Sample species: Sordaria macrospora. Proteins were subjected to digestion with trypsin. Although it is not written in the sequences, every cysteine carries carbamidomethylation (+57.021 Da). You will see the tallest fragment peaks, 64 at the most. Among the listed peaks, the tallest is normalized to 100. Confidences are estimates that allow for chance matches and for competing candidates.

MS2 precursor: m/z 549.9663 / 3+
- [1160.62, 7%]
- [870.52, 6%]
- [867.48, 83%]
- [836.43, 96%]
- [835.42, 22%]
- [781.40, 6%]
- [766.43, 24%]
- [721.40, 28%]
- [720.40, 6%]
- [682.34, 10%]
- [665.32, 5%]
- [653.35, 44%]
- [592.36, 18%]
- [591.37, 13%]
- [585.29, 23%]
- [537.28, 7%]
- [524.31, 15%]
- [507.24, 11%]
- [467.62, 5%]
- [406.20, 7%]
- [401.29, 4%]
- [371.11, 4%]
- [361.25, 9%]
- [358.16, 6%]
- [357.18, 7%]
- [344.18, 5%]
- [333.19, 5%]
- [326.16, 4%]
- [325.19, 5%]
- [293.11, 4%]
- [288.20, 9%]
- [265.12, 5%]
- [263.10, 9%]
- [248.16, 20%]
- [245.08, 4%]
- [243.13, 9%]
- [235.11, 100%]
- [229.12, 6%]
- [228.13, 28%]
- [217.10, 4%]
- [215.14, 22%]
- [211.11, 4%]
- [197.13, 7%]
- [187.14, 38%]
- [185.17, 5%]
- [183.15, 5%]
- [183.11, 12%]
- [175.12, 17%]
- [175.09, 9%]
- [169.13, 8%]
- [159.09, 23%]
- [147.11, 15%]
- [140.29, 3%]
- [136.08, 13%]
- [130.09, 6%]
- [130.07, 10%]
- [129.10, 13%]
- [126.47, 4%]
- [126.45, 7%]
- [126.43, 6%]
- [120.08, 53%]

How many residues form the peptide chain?
14 amino acid residues.

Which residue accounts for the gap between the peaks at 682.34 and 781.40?
They sit 99.06 apart, and that matches valine (V) (residue mass 99.07).

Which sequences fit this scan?
LNLEDPVTIEYITK [very high]

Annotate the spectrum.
{"y(1)-18": 129.10, "y(1)-17": 130.09, "immonium Y": 136.08, "y(1)": 147.11, "b(2)-17": 211.11, "b(2)": 228.13, "y(2)": 248.16, "internal TIE": 344.18, "internal NLE": 357.18, "internal LED": 358.16, "y(3)": 361.25, "internal IEY": 406.20, "internal TIEY": 507.24, "y(4)": 524.31, "b(5)": 585.29, "y(5)": 653.35, "b(6)-17": 665.32, "b(6)": 682.34, "y(6)": 766.43, "b(7)": 781.40, "y(7)": 867.48, "y(10)-18": 1160.62}

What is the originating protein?
Proteasome component PRE6 (SMACR_02203, A0A8S8ZSW6), residues 47 to 60.